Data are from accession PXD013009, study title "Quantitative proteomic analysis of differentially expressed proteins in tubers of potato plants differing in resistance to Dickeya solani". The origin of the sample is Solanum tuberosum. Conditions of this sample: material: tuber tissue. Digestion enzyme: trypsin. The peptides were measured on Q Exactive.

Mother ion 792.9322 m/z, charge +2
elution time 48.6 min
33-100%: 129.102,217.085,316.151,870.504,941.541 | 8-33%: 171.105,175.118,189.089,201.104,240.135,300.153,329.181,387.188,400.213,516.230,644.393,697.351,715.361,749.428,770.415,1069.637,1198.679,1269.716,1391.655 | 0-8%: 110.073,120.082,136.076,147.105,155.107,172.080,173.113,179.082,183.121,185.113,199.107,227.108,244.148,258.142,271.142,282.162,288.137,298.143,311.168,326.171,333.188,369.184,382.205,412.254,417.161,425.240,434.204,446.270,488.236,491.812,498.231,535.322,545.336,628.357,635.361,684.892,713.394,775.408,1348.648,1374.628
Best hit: SEVAEKAPEVVIASR
Posterior probability: 99%
Next best: -
Modified residues: none
Elemental formula: C68H117N19O24
Theoretical neutral mass: 1583.8519 Da
Error: -1.3 ppm
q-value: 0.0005
Precursor neutral mass: 1583.850 Da
Order taken from the database: S1-E2, P8-V10, A13-S14
Matched peaks: 175.12 = y1 +R, 333.19 = y3 +AS, 446.27 = y4 +I, 545.34 = y5 +V, 870.50 = y8 +PEV, 941.54 = y9 +A, 1069.64 = y10 +K, 535.32 = y10^2, 1198.68 = y11 +E, 1269.72 = y12 +A, 635.36 = y12^2, 684.89 = y13^2 +V, 217.09 = b2 +SE, 316.15 = b3 +V, 387.19 = b4 +A, 516.23 = b5 +E, 715.36 = b7 +KA, 298.14 = b3-H2O, 697.35 = b7-H2O, 189.09 = a2, 488.24 = a5, 240.14 = EK-H2O internal, 258.14 = EK internal, 300.15 = EVA internal, 311.17 = AEK-H2O internal, 326.17 = PEV internal, 329.18 = AEK internal, 425.24 = PEVV internal